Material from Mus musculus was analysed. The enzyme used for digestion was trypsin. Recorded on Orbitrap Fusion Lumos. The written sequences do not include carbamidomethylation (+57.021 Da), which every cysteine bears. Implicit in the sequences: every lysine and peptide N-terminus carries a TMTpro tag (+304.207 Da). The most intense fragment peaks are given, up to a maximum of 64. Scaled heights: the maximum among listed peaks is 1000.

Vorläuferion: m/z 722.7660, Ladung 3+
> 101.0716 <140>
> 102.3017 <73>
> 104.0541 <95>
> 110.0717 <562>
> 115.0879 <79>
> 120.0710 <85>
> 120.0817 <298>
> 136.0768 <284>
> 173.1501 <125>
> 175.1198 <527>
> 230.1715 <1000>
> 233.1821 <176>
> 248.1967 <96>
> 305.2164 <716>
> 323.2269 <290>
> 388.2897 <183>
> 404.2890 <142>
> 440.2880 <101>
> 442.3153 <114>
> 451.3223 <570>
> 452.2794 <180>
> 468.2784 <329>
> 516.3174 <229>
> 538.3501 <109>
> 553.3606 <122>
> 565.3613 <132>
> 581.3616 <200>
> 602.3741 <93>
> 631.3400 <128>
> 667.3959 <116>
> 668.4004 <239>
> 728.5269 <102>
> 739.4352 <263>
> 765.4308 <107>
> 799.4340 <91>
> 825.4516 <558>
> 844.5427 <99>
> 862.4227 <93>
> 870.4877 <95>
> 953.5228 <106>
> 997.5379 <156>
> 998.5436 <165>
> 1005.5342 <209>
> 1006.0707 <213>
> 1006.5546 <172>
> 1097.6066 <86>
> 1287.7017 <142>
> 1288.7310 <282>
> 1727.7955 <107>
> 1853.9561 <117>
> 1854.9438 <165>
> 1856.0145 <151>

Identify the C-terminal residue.
Lysine, symbol K.

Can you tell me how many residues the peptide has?
Its length is 11 residues.

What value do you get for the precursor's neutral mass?
Mass (neutral) 2165.276 Da, computed as (m/z − 1.00728) × 3.

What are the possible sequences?
YLSAMQVADKK
Reliability: 99%

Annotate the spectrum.
immonium Q at 101.07, immonium M at 104.05, immonium Y at 136.08, intact tag at 305.22, a1 at 440.29, y2++ at 442.32, y1 at 451.32, b1 at 468.28, a2 at 553.36, b2 at 581.36, b3 at 668.40, b4 at 739.44, b5 at 870.49, b6 at 998.54, b7 at 1097.61

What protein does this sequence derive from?
Beta-catenin-like protein 1 (Ctnnbl1, Q9CWL8), residues 448 to 458.

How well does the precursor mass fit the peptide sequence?
The m/z calculates to 722.7639, so the error is +2.8 ppm.

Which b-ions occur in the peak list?
b1, b2, b3, b4, b5, b6 and b7.

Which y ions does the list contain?
y1 and y2.